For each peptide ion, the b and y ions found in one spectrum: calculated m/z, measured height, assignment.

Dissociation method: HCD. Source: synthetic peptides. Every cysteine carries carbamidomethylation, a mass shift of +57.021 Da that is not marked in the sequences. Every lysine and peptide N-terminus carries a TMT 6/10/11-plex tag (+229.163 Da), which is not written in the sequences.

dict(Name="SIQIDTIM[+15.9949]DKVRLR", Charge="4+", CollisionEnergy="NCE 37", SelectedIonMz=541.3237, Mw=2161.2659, Mz=np.array([175.119,288.203,300.882,317.202,339.224,430.286,450.819,459.613,497.955,508.332,535.650,558.345,581.850,625.697,638.392,663.392,671.429,688.916,746.429,786.456,802.971,887.504]), height=np.array([49,8,62,18,3,72,28,59,3,15,10,100,10,8,8,8,15,10,18,62,5,10]), label=["y(1)","y(2)","y(5) 3+","b(1)","y(6) 3+","b(2)","y(5) 2+","y(9) 3+","y(10) 3+","y(6) 2+","y(11) 3+","b(3)","y(7) 2+","b(12) 3+","y(8) 2+","b(13) 3+","b(4)","y(9) 2+","y(10) 2+","b(5)","y(11) 2+","b(6)"])

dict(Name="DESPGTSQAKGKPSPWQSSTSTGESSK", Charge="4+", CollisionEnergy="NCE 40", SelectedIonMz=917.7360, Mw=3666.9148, Mz=np.array([345.197,376.276,463.308,474.240,550.340,561.272,625.358,657.709,679.382,686.719,715.346,719.070,730.393,736.404,758.904,781.097,805.897,816.394,823.783,837.452,852.794,881.804,903.426,915.487,922.506,924.484,937.533,944.497,951.517,978.180,1025.531,1029.575,1031.484,1036.557,1065.568,1076.568,1078.102,1102.521,1105.079,1108.582,1112.563,1199.595,1235.171,1327.654,1610.786]), height=np.array([59,52,47,58,96,65,40,4,32,36,16,8,29,100,15,32,7,17,47,60,19,11,15,14,5,79,46,5,9,5,42,16,21,7,5,9,6,17,8,7,43,67,8,21,10]), label=["b(1)","y(1)","y(2)","b(2)","y(3)","b(3)","b(12) 3+","b(13) 3+","y(4)","b(14) 3+","b(5)","b(15) 3+","b(10) 2+","y(5)","b(11) 2+","b(16) 3+","y(13) 2+","b(6)","b(17) 3+","y(6)","b(18) 3+","b(19) 3+","b(7)","b(20) 3+","y(20) 3+","y(7)","b(12) 2+","b(21) 3+","y(21) 3+","b(22) 3+","y(8)","b(14) 2+","b(8)","y(24) 3+","y(25) 3+","y(16) 2+","b(15) 2+","b(9)","y(17) 2+","y(26) 3+","y(9)","y(10)","b(17) 2+","y(11)","y(13)"])

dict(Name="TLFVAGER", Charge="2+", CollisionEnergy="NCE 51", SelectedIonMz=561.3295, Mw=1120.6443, Mz=np.array([175.119,304.162,331.218,361.183,432.220,444.302,531.289,591.370,678.357,690.439,761.476,791.441,818.497]), height=np.array([100,6,81,7,10,83,7,64,6,13,3,4,1]), label=["y(1)","y(2)","b(1)","y(3)","y(4)","b(2)","y(5)","b(3)","y(6)","b(4)","b(5)","y(7)","b(6)"])

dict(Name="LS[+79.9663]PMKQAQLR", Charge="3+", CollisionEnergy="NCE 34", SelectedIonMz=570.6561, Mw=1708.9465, Mz=np.array([175.119,288.203,343.254,416.262,486.811,487.299,510.253,548.306,552.331,600.858,612.335,615.357,647.853,711.883,768.425]), height=np.array([48,2,12,4,6,6,6,7,3,100,4,5,4,4,2]), label=["y(1)","y(2)","b(1)","y(3)","y(6) 2+","y(4)","b(2)","b(5) 2+","y(7) 2+","y(8) 2+","b(6) 2+","y(5)","b(7) 2+","b(8) 2+","b(9) 2+"])

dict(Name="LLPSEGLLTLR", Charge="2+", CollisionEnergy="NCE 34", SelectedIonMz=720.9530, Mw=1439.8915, Mz=np.array([175.119,288.203,343.254,389.251,456.338,493.287,502.335,549.830,640.423,672.440,769.466,801.483,826.487,888.515,939.571,985.568,1052.655,1098.652,1153.703,1266.787]), height=np.array([31,4,77,2,100,3,2,4,3,23,16,4,11,5,13,85,7,33,5,5]), label=["y(1)","y(2)","b(1)","y(3)","b(2)","y(9) 2+","y(4)","y(10) 2+","b(4)","y(6)","b(5)","y(7)","b(6)","y(8)","b(7)","y(9)","b(8)","y(10)","b(9)","b(10)"])

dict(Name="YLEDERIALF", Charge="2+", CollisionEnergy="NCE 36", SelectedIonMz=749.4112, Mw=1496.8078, Mz=np.array([166.086,279.170,393.234,506.318,518.269,574.811,610.330,635.360,666.872,748.435,750.387,863.462,879.430,992.505,1105.589]), height=np.array([7,10,20,11,20,5,16,20,12,100,90,11,9,9,21]), label=["y(1)","y(2)","b(1)","b(2)","b(6) 2+","b(7) 2+","b(8) 2+","b(3)","b(9) 2+","y(6)","b(4)","y(7)","b(5)","y(8)","y(9)"])

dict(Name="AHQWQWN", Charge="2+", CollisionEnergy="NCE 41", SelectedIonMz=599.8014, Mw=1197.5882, Mz=np.array([133.061,301.207,319.140,376.706,438.266,440.735,566.325,752.404,880.463]), height=np.array([15,45,7,23,100,17,93,16,6]), label=["y(1)","b(1)","y(2)","b(4) 2+","b(2)","b(5) 2+","b(3)","b(4)","b(5)"])

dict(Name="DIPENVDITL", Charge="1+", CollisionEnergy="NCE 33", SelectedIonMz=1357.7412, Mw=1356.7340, Mz=np.array([345.197,458.281,555.334,684.377,798.419,897.488,900.467,1012.515,1125.599,1226.647]), height=np.array([82,100,9,26,48,25,9,89,23,11]), label=["b(1)","b(2)","b(3)","b(4)","b(5)","b(6)","y(8)","b(7)","b(8)","b(9)"])

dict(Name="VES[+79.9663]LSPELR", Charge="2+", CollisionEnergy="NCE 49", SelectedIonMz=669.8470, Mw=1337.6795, Mz=np.array([175.119,288.203,329.239,458.281,514.298,601.330,714.414]), height=np.array([100,94,43,33,16,6,5]), label=["y(1)","y(2)","b(1)","b(2)","y(4)","y(5)","y(6)"])

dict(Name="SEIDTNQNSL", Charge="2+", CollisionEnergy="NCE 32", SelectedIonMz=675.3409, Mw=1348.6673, Mz=np.array([132.102,219.134,317.202,333.177,446.245,559.329,674.356,775.404,889.446,1017.505,1131.548]), height=np.array([5,25,3,6,28,50,100,53,64,46,12]), label=["y(1)","y(2)","b(1)","y(3)","b(2)","b(3)","b(4)","b(5)","b(6)","b(7)","b(8)"])

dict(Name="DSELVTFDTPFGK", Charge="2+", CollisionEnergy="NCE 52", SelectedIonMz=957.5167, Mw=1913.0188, Mz=np.array([345.197,376.276,432.229,433.297,561.272,580.366,674.356,677.418,773.424,785.422,874.472]), height=np.array([69,16,46,17,100,5,27,6,6,1,1]), label=["b(1)","y(1)","b(2)","y(2)","b(3)","y(3)","b(4)","y(4)","b(5)","y(12) 2+","b(6)"])

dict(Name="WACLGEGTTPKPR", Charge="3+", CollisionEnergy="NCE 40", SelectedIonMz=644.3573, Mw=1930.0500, Mz=np.array([175.119,272.172,363.745,414.269,416.250,464.793,487.287,493.303,557.825,586.335,629.430,642.877,647.317,722.893,726.482,758.411,760.401,817.423,827.530,928.578,946.465,985.599,1003.487,1104.535,1114.642,1171.663,1205.582,1284.747,1444.778,1515.815]), height=np.array([25,45,34,9,61,3,64,38,5,11,4,10,100,15,56,21,29,39,14,8,22,31,15,5,9,40,5,14,9,11]), label=["y(1)","y(2)","y(4) 2+","y(5) 2+","b(1)","y(6) 2+","b(2)","y(7) 2+","y(8) 2+","y(9) 2+","y(3)","y(10) 2+","b(3)","y(11) 2+","y(4)","y(12) 2+","b(4)","b(5)","y(5)","y(6)","b(6)","y(7)","b(7)","b(8)","y(8)","y(9)","b(9)","y(10)","y(11)","y(12)"])